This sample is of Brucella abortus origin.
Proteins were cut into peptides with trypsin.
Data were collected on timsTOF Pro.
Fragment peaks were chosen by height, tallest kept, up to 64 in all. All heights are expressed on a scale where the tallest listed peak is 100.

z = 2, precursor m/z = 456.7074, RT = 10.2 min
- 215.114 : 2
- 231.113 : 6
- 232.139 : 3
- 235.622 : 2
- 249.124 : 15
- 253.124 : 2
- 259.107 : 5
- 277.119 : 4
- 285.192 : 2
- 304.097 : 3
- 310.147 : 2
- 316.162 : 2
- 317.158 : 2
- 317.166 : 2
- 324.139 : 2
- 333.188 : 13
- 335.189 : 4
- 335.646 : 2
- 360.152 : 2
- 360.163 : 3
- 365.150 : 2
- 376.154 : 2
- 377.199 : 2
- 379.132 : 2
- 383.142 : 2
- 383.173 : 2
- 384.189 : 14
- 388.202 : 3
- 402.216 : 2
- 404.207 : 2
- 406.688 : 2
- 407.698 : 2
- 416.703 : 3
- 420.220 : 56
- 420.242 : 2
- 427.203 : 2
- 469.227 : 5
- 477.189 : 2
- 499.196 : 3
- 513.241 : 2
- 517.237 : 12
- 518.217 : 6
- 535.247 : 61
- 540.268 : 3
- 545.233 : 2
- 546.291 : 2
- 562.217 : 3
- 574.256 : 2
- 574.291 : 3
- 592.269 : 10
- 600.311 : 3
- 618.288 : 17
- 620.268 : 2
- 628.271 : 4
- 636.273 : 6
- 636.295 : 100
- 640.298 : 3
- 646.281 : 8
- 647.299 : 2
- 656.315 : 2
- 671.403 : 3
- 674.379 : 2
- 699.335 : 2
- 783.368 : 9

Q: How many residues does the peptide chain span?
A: 8 residues long.

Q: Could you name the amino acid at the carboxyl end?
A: Arginine [R].

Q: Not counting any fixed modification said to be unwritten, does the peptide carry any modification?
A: No, none to report.

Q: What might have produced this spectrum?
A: EFTDSTGR
Estimated probability: 99%
Also possible: none

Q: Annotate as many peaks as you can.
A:
y2 232.139
y3 333.188
y4 420.220
y5 535.247
y6 636.295
y7 783.368
b2 277.119
y2-17 215.114
y3-17 316.162
y5-18 517.237
y5-17 518.217
y6-18 618.288
b2-18 259.107
b3-18 360.152
b5-18 562.217
a2 249.124

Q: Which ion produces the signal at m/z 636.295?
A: The identity of the m/z 636.295 peak is y6: the last 6 residues (TDSTGR), charge 1+.